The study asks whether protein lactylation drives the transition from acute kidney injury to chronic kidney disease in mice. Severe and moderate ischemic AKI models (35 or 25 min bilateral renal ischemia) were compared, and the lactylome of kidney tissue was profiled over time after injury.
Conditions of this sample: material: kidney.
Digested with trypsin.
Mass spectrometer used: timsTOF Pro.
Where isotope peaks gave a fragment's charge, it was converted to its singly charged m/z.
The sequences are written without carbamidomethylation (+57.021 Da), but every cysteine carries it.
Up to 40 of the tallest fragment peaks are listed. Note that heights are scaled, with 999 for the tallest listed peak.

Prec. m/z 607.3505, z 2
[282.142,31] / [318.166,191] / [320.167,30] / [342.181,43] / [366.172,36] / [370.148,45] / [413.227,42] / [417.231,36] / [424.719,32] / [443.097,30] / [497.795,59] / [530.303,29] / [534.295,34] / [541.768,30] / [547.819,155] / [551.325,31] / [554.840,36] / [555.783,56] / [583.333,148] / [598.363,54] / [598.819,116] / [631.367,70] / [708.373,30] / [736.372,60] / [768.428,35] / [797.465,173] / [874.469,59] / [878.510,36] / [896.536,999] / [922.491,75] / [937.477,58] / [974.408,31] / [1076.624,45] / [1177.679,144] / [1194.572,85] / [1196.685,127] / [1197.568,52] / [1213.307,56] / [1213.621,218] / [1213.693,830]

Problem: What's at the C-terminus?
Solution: Threonine (T)

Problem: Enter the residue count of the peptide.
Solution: A total of 10 residues.

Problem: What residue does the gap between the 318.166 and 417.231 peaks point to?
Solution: The step is 99.065; valine (V) has residue mass 99.068 and matches it.

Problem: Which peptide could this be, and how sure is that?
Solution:
- KHFGIK[+86.0368]VPTT | fairly confident

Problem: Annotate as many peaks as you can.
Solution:
mz,ion
318.166,y3
417.231,y4
631.367,y5
413.227,b3
583.333,b5
797.465,b6
896.536,b7
547.819,b9^2
534.295,y9-18^2
878.510,b7-18
1076.624,b9-18
1213.693,precursor

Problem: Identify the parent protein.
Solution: Mitochondrial dicarboxylate carrier (Slc25a10, Q9QZD8), residues 278 to 287.

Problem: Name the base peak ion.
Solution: Assignment for m/z 896.536: b7, i.e. the first 7 residues (KHFGIKV), charge 1+.

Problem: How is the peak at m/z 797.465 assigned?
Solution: Assignment for m/z 797.465: b6, i.e. the first 6 residues (KHFGIK), charge 1+.

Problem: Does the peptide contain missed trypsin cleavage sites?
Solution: Count: 1. Location: after K1.